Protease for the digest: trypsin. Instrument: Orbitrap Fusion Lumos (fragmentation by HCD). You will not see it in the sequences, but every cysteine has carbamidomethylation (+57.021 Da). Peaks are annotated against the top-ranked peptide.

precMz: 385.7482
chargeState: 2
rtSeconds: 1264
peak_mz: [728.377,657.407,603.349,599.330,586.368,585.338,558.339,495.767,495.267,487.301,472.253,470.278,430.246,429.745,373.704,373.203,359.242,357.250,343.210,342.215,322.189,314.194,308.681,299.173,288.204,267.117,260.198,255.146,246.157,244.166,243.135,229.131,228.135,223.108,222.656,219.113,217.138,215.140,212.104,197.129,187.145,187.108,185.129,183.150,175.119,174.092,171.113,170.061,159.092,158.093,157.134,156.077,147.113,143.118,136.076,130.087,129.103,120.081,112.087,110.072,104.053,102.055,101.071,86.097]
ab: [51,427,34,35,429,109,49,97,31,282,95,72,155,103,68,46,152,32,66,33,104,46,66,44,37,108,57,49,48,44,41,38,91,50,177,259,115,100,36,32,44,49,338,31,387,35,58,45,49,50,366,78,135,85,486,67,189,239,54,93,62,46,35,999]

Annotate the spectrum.
175.119 (y1+); 246.157 (y2+); 359.242 (y3+); 487.301 (y4+); 586.368 (y5+); 657.407 (y6+); 185.129 (b2+); 158.093 (y1-NH3+); 229.131 (y2-NH3+); 342.215 (y3-NH3+); 470.278 (y4-NH3+); 157.134 (a2+); 143.118 (internal-AV-CO); 171.113 (internal-AV); 228.135 (internal-VQ); 299.173 (internal-AVQ); 86.097 (immonium L/I); 101.071 (immonium Q); 112.087 (immonium R-NH3)

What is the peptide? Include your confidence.
IAVQIAR
Probability: 0.99

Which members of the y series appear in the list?
y1, y2, y3, y4, y5 and y6.

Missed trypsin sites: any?
Count: 0.

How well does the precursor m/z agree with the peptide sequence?
The m/z should be 385.7478 in theory, so the error is +1.1 ppm.

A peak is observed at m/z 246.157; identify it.
Ion: y2+. m/z: 246.157. Corresponds to the last 2 residues (AR), charge 1+.